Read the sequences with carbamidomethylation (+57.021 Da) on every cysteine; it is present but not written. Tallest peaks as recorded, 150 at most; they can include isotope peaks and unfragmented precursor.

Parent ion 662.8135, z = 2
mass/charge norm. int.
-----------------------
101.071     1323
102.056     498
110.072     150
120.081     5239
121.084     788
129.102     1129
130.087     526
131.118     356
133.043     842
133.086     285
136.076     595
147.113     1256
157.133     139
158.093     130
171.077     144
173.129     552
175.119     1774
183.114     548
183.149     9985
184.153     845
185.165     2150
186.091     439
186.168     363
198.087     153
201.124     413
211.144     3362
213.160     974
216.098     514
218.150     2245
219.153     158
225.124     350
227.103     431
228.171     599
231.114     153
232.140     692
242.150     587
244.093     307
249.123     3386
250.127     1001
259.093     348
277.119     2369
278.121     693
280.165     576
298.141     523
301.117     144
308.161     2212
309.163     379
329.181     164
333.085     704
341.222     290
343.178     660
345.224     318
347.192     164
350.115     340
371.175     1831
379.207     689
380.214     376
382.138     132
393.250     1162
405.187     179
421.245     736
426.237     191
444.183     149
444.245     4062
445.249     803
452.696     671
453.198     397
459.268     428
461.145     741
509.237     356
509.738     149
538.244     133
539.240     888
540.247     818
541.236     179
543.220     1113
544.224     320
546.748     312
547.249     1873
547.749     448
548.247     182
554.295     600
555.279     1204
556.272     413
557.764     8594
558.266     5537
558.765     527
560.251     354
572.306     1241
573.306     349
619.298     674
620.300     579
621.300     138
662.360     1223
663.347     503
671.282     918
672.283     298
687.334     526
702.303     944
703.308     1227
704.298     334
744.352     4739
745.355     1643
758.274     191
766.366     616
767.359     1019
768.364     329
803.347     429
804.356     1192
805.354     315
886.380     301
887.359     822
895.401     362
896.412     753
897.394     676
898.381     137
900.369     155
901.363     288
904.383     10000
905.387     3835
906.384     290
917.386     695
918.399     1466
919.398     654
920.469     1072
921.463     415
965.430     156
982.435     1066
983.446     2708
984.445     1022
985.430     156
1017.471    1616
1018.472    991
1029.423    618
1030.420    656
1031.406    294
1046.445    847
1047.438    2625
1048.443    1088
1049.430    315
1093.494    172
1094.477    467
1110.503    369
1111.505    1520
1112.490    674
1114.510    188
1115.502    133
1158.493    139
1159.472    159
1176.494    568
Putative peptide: [-17.0265]-QVPICGDQPEAK - high
PTMs: cyclisation to pyroglutamate on the N-terminus
Chemical formula: C56H89N15O20S
Mass error: -0.3 ppm
Backbone bonds with an ion: 10 of 11
Protein's organism: Homo sapiens
Peak identities:
y1: 147.113
y2: 218.150
y3: 347.192
y4: 444.245
y5: 572.306
y6: 687.334
y7: 744.352
y8: 904.383
y8^2: 452.696
y9: 1017.471
y9^2: 509.237
y10^2: 557.764
b3: 308.161
b4: 421.245
y1-18: 129.102
y1-17: 130.087
y2-17: 201.124
y3-18: 329.181
y4-18: 426.237
y5-18: 554.295
y5-17: 555.279
y8-18: 886.380
y8-17: 887.359
y8-17^2: 444.183
a2: 183.114
a3: 280.165
a4: 393.250
internal-PEA: 298.141
internal-GDQ: 301.117
internal-CGD: 333.085
internal-PIC: 371.175
internal-CGDQ: 461.145
internal-PICGD: 543.220
internal-PICGDQ: 671.282
Q immonium: 101.071
E immonium: 102.056
C(cam) immonium: 133.043
y2 M+1: 219.153
b3 M+1: 309.163
y4 M+1: 445.249
y8^2 M+1: 453.198
y9^2 M+1: 509.738
internal-PICGD M+1: 544.224
y10^2 M+1: 558.266
y10^2 M+2: 558.765
y5 M+1: 573.306
internal-PICGDQ M+1: 672.283
y7 M+1: 745.355
y8 M+1: 905.387
y8 M+2: 906.384
y9 M+1: 1018.472

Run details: The biological material was derived from Homo sapiens. The sample: method: Q Exactive, LC-MS/MS. Proteolytic enzyme: trypsin. Ion dissociation was performed by HCD.